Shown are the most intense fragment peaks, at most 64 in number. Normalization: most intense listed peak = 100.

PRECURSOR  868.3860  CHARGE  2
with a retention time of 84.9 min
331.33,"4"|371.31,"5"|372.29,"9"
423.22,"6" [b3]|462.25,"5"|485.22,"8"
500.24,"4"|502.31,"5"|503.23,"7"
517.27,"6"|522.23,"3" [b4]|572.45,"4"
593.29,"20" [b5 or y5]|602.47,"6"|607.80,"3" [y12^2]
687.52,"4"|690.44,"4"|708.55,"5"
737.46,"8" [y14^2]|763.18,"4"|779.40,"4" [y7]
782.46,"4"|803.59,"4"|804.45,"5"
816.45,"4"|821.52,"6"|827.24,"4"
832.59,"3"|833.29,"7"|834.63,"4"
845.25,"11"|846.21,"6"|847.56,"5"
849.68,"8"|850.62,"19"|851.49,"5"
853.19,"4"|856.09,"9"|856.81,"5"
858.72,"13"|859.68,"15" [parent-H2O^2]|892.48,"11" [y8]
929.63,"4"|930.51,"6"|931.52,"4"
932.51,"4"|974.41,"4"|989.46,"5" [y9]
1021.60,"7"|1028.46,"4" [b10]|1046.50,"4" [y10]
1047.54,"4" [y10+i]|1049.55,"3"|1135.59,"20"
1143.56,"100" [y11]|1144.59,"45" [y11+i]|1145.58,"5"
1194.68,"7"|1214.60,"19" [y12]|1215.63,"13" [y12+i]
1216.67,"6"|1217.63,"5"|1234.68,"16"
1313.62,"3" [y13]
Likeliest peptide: MMC[Carbamidomethyl]VAPGPIADTEGMR [high]
Modifications: carbamidomethylation on C3 | Formula: C70H118N20O23S4 | Error: +0.7 ppm | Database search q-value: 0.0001 | Source protein: Peroxisomal 2,4-dienoyl-CoA reductase [(3E)-enoyl-CoA-producing] (A0A8W8KJ19) | Precursor neutral mass: 1734.757 Da

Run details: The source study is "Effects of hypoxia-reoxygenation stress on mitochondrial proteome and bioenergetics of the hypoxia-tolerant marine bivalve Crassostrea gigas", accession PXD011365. Origin (species): Magallana gigas. Experimental condition: material: gill mitochondria; extract: phosphoprotein-enriched mitochondrial proteins. The peptides come from proteins digested with trypsin. Peptides were fragmented with CID. Fragment m/z values are accurate only to about 0.5.